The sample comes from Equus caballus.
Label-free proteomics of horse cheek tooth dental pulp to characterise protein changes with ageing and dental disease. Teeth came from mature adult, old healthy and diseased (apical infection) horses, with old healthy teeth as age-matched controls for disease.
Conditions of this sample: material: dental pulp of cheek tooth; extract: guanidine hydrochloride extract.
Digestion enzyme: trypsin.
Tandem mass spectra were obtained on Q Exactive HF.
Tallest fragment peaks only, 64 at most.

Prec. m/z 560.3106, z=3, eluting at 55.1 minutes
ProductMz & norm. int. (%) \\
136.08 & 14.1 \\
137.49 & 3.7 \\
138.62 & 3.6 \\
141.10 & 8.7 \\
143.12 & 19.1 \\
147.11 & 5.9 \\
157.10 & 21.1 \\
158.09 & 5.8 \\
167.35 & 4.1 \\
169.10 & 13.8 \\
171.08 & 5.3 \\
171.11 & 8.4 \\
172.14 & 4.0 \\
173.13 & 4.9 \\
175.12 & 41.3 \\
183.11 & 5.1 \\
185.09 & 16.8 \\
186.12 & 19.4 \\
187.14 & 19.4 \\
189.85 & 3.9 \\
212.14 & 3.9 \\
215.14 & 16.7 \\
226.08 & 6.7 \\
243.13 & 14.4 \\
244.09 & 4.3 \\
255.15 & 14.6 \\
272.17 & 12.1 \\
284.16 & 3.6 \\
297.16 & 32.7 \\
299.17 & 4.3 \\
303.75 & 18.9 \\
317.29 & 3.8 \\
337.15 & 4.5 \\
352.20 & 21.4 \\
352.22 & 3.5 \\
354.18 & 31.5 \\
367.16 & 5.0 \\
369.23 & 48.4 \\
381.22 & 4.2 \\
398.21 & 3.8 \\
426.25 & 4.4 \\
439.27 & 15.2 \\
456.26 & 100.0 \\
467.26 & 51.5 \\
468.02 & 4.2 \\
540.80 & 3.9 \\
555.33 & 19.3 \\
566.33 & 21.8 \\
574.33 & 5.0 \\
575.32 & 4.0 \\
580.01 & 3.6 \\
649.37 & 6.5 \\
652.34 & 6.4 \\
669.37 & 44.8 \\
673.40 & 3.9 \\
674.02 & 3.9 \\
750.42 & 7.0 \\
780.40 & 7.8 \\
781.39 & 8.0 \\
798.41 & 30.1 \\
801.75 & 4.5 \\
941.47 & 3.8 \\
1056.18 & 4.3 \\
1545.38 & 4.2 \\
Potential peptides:
1) PAQGIVTTLENVSPPR	very strong
Mods: none
Elemental formula: C73H123N21O24
Monoisotopic mass: 1677.9050 Da
Precursor mass error: +3.0 ppm
Matched intensity: 81%
Taxon: Equus caballus
Observed mass: 1677.910 Da
Order taken from the database: P1-A2, T7-L9
Identified fragments:
y1: 175.12
y2: 272.17
y3: 369.23
y4: 456.26
y5: 555.33
y6: 669.37
y7: 798.41
b2: 169.10
b3: 297.16
b4: 354.18
b5: 467.26
b6: 566.33
y1-NH3: 158.09
y2-NH3: 255.15
y3-NH3: 352.20
y6-NH3: 652.34
y7-H2O: 780.40
y7-NH3: 781.39
b4-NH3: 337.15
b7-H2O: 649.37
b8-H2O: 750.42
a2: 141.10
a5: 439.27
int(GI-CO): 143.12
int(SP-CO): 157.10
int(GI): 171.11
int(SP): 185.09
int(TL-CO): 187.14
int(TL): 215.14
int(EN-H2O): 226.08
int(LE): 243.13
int(EN): 244.09
int(VSP): 284.16
int(QGI): 299.17
int(VSPP): 381.22
int(NVSP): 398.21